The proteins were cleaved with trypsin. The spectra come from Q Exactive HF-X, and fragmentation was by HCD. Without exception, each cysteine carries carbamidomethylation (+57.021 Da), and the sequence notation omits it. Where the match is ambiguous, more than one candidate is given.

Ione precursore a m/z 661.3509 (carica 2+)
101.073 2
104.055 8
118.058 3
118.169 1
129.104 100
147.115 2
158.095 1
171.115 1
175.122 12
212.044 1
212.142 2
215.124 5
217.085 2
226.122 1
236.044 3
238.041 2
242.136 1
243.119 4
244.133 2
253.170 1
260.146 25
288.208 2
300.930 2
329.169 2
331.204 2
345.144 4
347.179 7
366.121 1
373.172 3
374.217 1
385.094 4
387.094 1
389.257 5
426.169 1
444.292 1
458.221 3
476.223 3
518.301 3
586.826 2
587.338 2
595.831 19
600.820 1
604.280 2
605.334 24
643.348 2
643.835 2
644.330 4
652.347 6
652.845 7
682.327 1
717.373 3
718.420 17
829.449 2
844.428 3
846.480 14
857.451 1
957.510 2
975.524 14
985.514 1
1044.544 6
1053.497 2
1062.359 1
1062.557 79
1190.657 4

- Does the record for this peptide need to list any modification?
  None.

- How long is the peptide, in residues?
  11 residues.

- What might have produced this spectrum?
  MKSEQISETIR, probability 0.99

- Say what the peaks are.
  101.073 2 imm Q
104.055 8 imm M
118.058 3 n/a
118.169 1 n/a
129.104 100 n/a
147.115 2 n/a
158.095 1 y1-17
171.115 1 n/a
175.122 12 y1
212.044 1 n/a
212.142 2 n/a
215.124 5 n/a
217.085 2 internal-SE
226.122 1 n/a
236.044 3 n/a
238.041 2 n/a
242.136 1 b2-18
243.119 4 b2-17
244.133 2 n/a
253.170 1 n/a
260.146 25 b2
288.208 2 y2
300.930 2 n/a
329.169 2 b3-18
331.204 2 n/a
345.144 4 internal-SEQ
347.179 7 b3
366.121 1 n/a
373.172 3 n/a
374.217 1 n/a
385.094 4 n/a
387.094 1 n/a
389.257 5 y3
426.169 1 n/a
444.292 1 n/a
458.221 3 b8-18^2
476.223 3 b4
518.301 3 y4
586.826 2 y10-18^2
587.338 2 n/a
595.831 19 y10^2
600.820 1 n/a
604.280 2 b5
605.334 24 y5
643.348 2 n/a
643.835 2 n/a
644.330 4 n/a
652.347 6 p-18^2
652.845 7 p-17^2
682.327 1 n/a
717.373 3 b6
718.420 17 y6
829.449 2 y7-17
844.428 3 n/a
846.480 14 y7
857.451 1 n/a
957.510 2 y8-18
975.524 14 y8
985.514 1 n/a
1044.544 6 y9-18
1053.497 2 n/a
1062.359 1 n/a
1062.557 79 y9
1190.657 4 y10
Probably co-isolated: LREEISEQYR (2+, m/z 661.85): y5 682.327, b7 857.451, b8 985.514, y8 1053.497